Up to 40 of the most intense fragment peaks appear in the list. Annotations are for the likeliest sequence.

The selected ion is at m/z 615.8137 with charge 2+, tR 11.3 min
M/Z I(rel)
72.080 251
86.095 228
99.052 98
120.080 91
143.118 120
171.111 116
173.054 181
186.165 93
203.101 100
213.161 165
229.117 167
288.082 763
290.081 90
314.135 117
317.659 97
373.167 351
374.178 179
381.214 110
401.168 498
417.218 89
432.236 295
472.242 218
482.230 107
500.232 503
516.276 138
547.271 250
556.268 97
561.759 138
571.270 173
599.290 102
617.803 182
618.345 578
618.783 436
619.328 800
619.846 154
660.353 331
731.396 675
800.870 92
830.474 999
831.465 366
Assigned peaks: 72.08 -> imm V, 86.10 -> imm L/I, 143.12 -> internal VA-CO, 171.11 -> internal VA, 173.05 -> b2, 213.16 -> internal IV, 229.12 -> internal DI, 288.08 -> b3, 401.17 -> b4, 472.24 -> a5, 482.23 -> b5-H2O, 500.23 -> b5, 547.27 -> y5, 571.27 -> b6, 660.35 -> y6, 731.40 -> y7, 830.47 -> y8
Candidates:
  N[+0.9840]GDIVAIDGVEK, 0.98
Chemical formula: C52H87N13O21; Matched intensity: 55%; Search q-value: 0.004; From protein: Argininosuccinate synthase (argG, P59604); Protein positions: 228-239; Protein's organism: Pseudomonas putida

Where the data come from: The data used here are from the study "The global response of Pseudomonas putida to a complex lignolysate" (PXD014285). The biological material was derived from Pseudomonas putida KT2440. The sample: strain: KT2440; material: cell pellet; time: 10 hours. The digest was prepared with trypsin. Analysis was carried out on 6550 iFunnel Q-TOF LC/MS.